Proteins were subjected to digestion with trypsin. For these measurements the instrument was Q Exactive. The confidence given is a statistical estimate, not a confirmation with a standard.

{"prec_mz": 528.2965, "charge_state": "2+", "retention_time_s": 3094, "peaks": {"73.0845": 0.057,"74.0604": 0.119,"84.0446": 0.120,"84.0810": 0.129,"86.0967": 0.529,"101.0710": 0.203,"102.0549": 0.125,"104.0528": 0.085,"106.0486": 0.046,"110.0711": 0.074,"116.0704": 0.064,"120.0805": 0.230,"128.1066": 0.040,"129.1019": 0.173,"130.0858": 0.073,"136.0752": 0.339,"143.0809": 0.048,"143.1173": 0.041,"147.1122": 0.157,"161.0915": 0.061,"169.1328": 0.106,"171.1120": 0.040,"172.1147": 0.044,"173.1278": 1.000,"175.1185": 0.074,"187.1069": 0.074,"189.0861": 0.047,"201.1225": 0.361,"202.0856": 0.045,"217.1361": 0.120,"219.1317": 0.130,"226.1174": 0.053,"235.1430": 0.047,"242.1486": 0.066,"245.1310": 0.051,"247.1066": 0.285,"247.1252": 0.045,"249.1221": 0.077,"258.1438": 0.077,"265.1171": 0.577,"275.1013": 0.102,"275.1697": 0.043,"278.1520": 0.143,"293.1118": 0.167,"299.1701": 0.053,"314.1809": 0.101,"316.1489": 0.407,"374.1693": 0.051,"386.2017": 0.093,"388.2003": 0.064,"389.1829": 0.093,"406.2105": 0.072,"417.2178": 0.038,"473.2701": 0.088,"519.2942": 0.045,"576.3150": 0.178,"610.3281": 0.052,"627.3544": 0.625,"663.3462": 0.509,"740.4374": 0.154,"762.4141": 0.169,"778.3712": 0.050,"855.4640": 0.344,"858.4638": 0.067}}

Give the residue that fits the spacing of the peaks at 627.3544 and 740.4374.
They sit 113.0830 apart, and that matches leucine or isoleucine (L/I) (residue mass 113.0841).

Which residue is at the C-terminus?
Arginine, R.

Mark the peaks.
mz,ion
175.1185,y1 +R
417.2178,y3 +QN
627.3544,y5 +PI
314.1809,y5++
740.4374,y6 +L
855.4640,y7 +D
201.1225,b2 +TV
316.1489,b3 +D
610.3281,y5-NH3
74.0604,a1
173.1278,a2
84.0446,imm Q-NH3
86.0967,imm L/I
101.0710,imm Q

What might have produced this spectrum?
- TVDLPIQNR | high

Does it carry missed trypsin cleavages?
Missed cleavages: none.